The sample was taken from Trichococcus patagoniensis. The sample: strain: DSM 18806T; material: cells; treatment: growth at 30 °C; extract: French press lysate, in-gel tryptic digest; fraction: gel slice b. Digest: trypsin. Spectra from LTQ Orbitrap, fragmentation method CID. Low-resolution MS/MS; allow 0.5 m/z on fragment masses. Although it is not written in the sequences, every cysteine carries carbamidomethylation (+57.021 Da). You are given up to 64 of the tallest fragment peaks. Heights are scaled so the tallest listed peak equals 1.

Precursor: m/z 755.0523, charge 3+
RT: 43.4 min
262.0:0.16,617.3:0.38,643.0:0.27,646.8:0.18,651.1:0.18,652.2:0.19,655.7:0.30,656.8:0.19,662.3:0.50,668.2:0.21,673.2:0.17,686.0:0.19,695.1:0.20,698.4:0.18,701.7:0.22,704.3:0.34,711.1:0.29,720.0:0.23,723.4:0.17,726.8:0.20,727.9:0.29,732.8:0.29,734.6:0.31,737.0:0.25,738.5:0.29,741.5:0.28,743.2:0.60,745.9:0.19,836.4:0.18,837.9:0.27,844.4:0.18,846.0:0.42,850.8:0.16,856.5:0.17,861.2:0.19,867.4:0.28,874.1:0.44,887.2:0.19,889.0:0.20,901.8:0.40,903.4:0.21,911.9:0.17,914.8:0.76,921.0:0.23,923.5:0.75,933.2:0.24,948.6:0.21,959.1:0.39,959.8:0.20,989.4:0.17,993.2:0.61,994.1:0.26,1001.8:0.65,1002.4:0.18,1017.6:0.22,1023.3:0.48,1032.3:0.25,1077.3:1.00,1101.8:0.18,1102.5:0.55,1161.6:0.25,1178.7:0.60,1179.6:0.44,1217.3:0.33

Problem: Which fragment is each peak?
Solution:
617.3: y6
933.2: y9 +SND
1161.6: y11 +DI
846.0: y16++
1001.8: y19++ +PNT
704.3: b6
989.4: b9 +LDG
1102.5: b10 +I
1217.3: b11 +D
959.8: b18++
1023.3: b19++ +Q
914.8: b17-H2O++

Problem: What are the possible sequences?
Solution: FLPNTMLDGIDISNDTVAQAK (confidence 0.99)

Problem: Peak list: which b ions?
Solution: b6, b9, b10, b11, b18 and b19.

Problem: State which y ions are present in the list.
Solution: y6, y9, y11, y16 and y19.

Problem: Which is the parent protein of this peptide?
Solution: Putative peptidoglycan binding protein (C8U37_11755, A0A2T5IF40), residues 31 to 51.

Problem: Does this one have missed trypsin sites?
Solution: The peptide contains none.